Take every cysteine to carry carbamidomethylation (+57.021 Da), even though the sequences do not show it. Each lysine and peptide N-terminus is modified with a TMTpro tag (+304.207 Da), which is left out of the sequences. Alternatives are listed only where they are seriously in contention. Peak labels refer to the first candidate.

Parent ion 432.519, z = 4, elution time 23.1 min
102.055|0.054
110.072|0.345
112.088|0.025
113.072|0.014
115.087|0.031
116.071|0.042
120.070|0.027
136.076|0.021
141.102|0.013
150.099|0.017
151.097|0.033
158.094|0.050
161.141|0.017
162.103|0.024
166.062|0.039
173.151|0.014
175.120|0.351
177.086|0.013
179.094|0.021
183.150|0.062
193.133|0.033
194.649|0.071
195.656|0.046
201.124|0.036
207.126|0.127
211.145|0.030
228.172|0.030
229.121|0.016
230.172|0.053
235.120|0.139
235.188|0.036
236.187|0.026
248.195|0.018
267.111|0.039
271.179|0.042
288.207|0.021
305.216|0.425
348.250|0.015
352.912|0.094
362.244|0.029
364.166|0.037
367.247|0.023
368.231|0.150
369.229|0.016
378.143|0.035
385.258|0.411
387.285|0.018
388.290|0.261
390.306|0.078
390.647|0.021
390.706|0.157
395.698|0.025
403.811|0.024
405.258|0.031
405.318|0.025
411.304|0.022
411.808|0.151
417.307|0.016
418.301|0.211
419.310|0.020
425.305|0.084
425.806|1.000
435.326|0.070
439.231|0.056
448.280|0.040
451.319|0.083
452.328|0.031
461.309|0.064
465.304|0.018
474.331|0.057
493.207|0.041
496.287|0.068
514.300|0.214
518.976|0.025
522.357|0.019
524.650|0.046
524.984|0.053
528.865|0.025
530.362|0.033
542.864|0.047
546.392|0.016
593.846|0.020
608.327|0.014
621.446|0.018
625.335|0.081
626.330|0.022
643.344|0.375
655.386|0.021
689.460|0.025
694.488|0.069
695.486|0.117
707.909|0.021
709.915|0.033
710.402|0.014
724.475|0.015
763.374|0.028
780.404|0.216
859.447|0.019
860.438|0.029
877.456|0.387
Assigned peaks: y1 +R (175.120); y2 +L (288.207); y3 +P (385.258); y3 2+ (193.133); y4 +E (514.300); y5 +E (643.344); y6 +H (780.404); y6 2+ (390.706); y7 +P (877.456); y7 2+ (439.231); y8 2+ +K (655.386); b1 +L (418.301); b2 2+ +K (425.806); b3 2+ +P (474.331); b4 2+ +H (542.864); b4 3+ (362.244); b5 3+ +E (405.258); y1-NH3 (158.094); y2-NH3 (271.179); y3-H2O (367.247); y3-NH3 (368.231); y4-H2O (496.287); y5-H2O (625.335); y6-NH3 (763.374); y7-H2O (859.447); y7-NH3 (860.438); a1 (390.306); internal PL-CO (183.150); internal PH-CO (207.126); internal PL (211.145); internal PH (235.120); internal HE (267.111); internal PHE (364.166); internal PHEE (493.207); internal KP (530.362); imm E (102.055); imm H (110.072); imm R-NH3 (112.088); cleaved tag (305.216)
Leading candidate: LKPHEEPLR
Match probability: 99%
Other possibilities: none found
Calculated mass: 1726.0387 Da; Cleavages seen: 8 of 8; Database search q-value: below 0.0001; Species: Mus musculus; Precursor neutral mass: 1726.047 Da; Residues whose order the peaks leave open: none

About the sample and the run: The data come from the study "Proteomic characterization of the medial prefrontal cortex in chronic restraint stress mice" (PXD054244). The sample analysed here came from Mus musculus. Chronic restraint stress was used to model depression in mice, and proteins of the medial prefrontal cortex were compared between stressed and control mice by TMT-labelled quantitative proteomics. Differential proteins were analysed for functional enrichment, pointing to synaptic function, autophagy and Wnt2b/beta-catenin signalling. Medial prefrontal cortex lysed in SDS buffer with protease inhibitors, reduced with DTT, alkylated with iodoacetamide, acetone precipitated, digested, TMT labelled; LC-MS/MS on Orbitrap Fusion Lumos. Sample conditions: material: medial prefrontal cortex. For digestion, trypsin was used. Instrument for these spectra: Orbitrap Fusion Lumos.